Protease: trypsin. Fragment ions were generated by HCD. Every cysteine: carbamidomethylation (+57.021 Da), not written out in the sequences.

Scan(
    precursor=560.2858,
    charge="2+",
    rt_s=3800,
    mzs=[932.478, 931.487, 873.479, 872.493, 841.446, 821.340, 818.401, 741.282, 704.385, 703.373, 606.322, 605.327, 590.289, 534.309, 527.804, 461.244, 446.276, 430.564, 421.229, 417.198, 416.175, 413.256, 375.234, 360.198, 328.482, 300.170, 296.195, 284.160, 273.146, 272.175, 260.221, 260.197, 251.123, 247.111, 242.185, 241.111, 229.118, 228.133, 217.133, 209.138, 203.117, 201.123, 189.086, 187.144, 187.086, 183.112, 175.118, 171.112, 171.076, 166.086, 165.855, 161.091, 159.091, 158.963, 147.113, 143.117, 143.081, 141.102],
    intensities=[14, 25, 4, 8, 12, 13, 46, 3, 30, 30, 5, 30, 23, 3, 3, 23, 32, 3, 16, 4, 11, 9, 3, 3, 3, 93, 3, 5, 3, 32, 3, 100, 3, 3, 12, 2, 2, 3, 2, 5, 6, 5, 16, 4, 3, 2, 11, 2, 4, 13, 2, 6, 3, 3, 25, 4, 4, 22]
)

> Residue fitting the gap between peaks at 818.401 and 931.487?
The gap comes to 113.086. The residue that fits is leucine or isoleucine (L/I), residue mass 113.084.

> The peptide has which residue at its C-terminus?
Residue: arginine (R).

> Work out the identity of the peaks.
175.118	y1 +R
360.198	y3 +GQ
461.244	y4 +T
590.289	y5 +E
703.373	y6 +L
818.401	y7 +D
931.487	y8 +L
189.086	b2 +ST
417.198	b4 +LD
171.076	b2-H2O
284.160	b3-H2O
161.091	a2
416.175	int. ETGQ

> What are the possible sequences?
STLDLETGQR (confidence 99%)